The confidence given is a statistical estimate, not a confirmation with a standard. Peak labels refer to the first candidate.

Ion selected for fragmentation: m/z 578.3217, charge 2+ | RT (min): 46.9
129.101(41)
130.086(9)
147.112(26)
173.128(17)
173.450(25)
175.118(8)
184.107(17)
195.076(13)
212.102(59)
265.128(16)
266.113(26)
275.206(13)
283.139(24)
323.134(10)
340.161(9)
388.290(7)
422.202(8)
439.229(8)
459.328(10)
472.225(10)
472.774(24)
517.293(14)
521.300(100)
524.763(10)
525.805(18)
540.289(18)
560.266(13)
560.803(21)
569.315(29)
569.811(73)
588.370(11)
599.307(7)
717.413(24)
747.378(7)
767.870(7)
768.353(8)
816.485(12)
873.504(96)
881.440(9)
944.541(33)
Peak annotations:
y1 147.112
y2 275.206
y3 388.290
y4 459.328
y5 588.370
y6 717.413
y7 816.485
y8 873.504
y9 944.541
y9^2 472.774
y10^2 521.300
b2 212.102
b3 283.139
b4 340.161
b5 439.229
b8 768.353
b9 881.440
y1-18 129.101
y1-17 130.086
b2-17 195.076
b3-18 265.128
b3-17 266.113
b4-17 323.134
b5-17 422.202
a2 184.107
p-18^2 569.315
p-17^2 569.811
Proposed sequence: NPAGVEEALKK [near certain]
Calculated mass: 1154.6295 Da; Explained intensity: 80%; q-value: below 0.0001; Protein match: Alanine--tRNA ligase (alaS, C0D0N9); Protein positions: 867-877; Organism: [Clostridium] asparagiforme; Neutral mass: 1154.629 Da

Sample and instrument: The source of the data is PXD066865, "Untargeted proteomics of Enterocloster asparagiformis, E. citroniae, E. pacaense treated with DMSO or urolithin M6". Recorded for this sample: material: cell lysate; treatment: vehicle (DMSO); time: 4 h. The protease here was trypsin. The peptides were measured on Orbitrap Fusion.